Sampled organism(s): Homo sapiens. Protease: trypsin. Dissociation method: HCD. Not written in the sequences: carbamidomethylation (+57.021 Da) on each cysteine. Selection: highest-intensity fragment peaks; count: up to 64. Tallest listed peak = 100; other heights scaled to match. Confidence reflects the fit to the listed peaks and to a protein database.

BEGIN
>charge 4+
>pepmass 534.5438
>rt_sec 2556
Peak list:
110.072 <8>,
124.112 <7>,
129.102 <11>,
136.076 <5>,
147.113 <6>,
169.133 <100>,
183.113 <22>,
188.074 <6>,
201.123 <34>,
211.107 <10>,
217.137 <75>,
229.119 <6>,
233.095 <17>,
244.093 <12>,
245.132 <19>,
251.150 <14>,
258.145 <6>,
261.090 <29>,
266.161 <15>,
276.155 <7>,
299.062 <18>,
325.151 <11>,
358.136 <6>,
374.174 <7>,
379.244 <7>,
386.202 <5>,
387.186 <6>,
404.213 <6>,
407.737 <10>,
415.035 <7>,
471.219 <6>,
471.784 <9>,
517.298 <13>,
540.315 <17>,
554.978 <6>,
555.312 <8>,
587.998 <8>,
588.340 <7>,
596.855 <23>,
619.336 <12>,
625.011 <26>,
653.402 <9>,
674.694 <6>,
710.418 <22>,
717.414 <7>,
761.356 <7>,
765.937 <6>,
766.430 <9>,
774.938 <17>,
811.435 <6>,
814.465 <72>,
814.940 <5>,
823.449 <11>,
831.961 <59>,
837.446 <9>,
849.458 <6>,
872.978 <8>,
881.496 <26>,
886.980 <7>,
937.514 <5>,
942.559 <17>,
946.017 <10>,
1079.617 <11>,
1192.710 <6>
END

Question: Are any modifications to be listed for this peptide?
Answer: No, there is none to report.

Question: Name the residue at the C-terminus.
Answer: K (lysine).

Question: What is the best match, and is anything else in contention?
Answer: LMEVNENILHKPSILQEK
Confidence: 99%

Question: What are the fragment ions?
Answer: 110.072 [immonium H], 129.102 [y1-H2O], 147.113 [y1], 183.113 [internal SI-H2O], 201.123 [internal SI], 211.107 [internal EV-H2O], 217.137 [a2], 229.119 [internal EV], 233.095 [internal ME-CO], 244.093 [internal NE], 245.132 [b2], 251.150 [internal LH], 258.145 [y2-H2O], 261.090 [internal ME], 266.161 [internal HK], 276.155 [y2], 358.136 [internal NEN], 374.174 [b3], 379.244 [internal LHK], 386.202 [y3-H2O], 387.186 [y3-NH3], 404.213 [y3], 407.737 [y7 2+], 471.219 [internal NENI], 471.784 [y8 2+], 517.298 [y4], 540.315 [y9 2+], 554.978 [y14 3+], 555.312 [y14 3+ M+1], 587.998 [y15 3+], 588.340 [y10-NH3 2+], 596.855 [y10 2+], 653.402 [y11 2+], 674.694 [y17 3+], 710.418 [y12 2+], 717.414 [y6], 765.937 [y13-H2O 2+], 766.430 [y13-NH3 2+], 774.938 [y13 2+], 814.465 [y7], 823.449 [y14-NH3 2+], 831.961 [y14 2+], 872.978 [y15-NH3 2+], 881.496 [y15 2+], 942.559 [y8], 946.017 [y16 2+], 1079.617 [y9], 1192.710 [y10]